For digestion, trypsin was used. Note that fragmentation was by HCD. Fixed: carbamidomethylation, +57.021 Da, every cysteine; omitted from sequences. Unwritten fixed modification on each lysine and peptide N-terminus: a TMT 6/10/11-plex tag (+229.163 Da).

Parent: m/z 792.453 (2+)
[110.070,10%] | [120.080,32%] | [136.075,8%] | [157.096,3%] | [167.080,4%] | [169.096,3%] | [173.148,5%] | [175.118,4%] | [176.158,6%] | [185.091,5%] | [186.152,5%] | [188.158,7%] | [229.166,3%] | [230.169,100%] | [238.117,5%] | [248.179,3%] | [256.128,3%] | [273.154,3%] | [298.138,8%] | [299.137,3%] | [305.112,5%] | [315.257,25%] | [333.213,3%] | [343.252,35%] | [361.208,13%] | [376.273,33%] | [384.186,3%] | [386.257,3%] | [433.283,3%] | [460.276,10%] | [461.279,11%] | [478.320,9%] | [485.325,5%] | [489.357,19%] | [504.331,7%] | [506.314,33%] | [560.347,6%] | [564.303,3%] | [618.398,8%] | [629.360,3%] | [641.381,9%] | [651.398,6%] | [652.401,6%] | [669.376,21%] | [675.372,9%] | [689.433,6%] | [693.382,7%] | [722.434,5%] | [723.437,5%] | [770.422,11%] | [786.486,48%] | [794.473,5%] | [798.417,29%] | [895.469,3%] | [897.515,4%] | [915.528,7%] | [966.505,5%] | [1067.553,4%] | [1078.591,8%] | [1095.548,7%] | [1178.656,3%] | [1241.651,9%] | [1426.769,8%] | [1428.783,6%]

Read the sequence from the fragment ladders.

The precursor, m/z 792.453 with charge state 2+, has neutral mass 1582.891 Da.

Beginning at water plus a proton (19.018), read the y ions from the C-terminus:
y1 376.273: +357.255 = K(+229.16)
y2 489.357: +113.084 = L/I
y3 618.398: +129.041 = E
y4 689.433: +71.035 = A
y5 786.486: +97.053 = P
y6 915.528: +129.042 = E
y7 1078.591: +163.063 = Y
y8 1241.651: +163.060 = Y
From: last y ion; to: whole peptide (MH+); difference: 342.25 = L/I with the terminal +229.16

b-ion ladder, read starting at the N-terminus, from a single proton (1.007):
b1 343.252: +342.245 = L/I with the terminal +229.16
b2 506.314: +163.062 = Y
b3 669.376: +163.062 = Y
b4 798.417: +129.041 = E
b5 895.469: +97.052 = P
b6 966.505: +71.036 = A
b7 1095.548: +129.043 = E
From the end of the b ladder to the whole peptide (MH+, less water): 470.34 = a gap that fits K(+229.16) + L/I (order open)

Matched to LYYEPAELK, 1582.901 Da calc. Note that the steps do not separate L from I.

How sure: 99%
Peak assignments:
| m/z | ion |
|---|---|
| 136.08 | imm Y |
| 169.10 | internal PA |
| 230.17 | tag ion |
| 298.14 | internal EPA |
| 315.26 | a1 |
| 343.25 | b1 |
| 376.27 | y1 |
| 478.32 | a2 |
| 489.36 | y2 |
| 506.31 | b2 |
| 618.40 | y3 |
| 641.38 | a3 |
| 669.38 | b3 |
| 689.43 | y4 |
| 770.42 | a4 |
| 786.49 | y5 |
| 798.42 | b4 |
| 895.47 | b5 |
| 897.52 | y6-H2O |
| 915.53 | y6 |
| 966.51 | b6 |
| 1067.55 | a7 |
| 1078.59 | y7 |
| 1095.55 | b7 |
| 1241.65 | y8 |